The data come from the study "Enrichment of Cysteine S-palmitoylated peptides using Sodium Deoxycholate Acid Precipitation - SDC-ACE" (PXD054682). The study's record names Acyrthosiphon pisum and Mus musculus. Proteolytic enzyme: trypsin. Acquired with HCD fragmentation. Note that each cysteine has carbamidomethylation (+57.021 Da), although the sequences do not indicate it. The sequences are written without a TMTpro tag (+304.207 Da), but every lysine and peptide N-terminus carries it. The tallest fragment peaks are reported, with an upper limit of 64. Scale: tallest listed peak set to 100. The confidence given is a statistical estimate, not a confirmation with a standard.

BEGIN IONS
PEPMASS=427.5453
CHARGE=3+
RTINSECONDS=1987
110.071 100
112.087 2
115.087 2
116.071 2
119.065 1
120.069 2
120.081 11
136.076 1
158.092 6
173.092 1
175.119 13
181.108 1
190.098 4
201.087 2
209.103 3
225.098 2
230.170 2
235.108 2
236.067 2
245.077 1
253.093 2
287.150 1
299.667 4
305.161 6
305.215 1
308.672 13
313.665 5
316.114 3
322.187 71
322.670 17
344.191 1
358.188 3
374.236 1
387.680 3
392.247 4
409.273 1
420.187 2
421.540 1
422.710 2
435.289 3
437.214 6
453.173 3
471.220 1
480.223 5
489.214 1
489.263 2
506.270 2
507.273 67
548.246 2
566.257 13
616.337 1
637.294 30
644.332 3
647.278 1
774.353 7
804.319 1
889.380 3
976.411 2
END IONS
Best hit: SDHAEDFR
Posterior probability: 99%
Close rivals: none
Mods: only the fixed ones; Monoisotopic mass: 1279.6118 Da; Bond coverage: 7 of 7; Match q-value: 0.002; Species: Mus musculus; Observed mass: 1279.614 Da; Termini: one end was not made by the enzyme
Assigned peaks: imm. H at 110.071 | imm. R-NH3 at 112.087 | imm. F at 120.081 | y1-NH3 at 158.092 | internal AE-CO at 173.092 | y1 at 175.119 | internal HA-CO at 181.108 | internal AE at 201.087 | internal HA at 209.103 | internal DH-CO at 225.098 | internal ED at 245.077 | internal DH at 253.093 | y2-NH3 at 305.161 | whole tag at 305.215 | b3-H2O++ at 313.665 | internal AED at 316.114 | y2 at 322.187 | b3++ at 322.670 | b4++ at 358.188 | y6++ at 387.680 | b1 at 392.247 | y3-NH3 at 420.187 | prec-H2O+++ at 421.540 | b5++ at 422.710 | y3 at 437.214 | internal DHAE at 453.173 | b6-H2O++ at 471.220 | b6++ at 480.223 | b2-H2O at 489.263 | b2 at 507.273 | y4-H2O at 548.246 | y4 at 566.257 | a3 at 616.337 | y5 at 637.294 | b3 at 644.332 | y6 at 774.353 | y7 at 889.380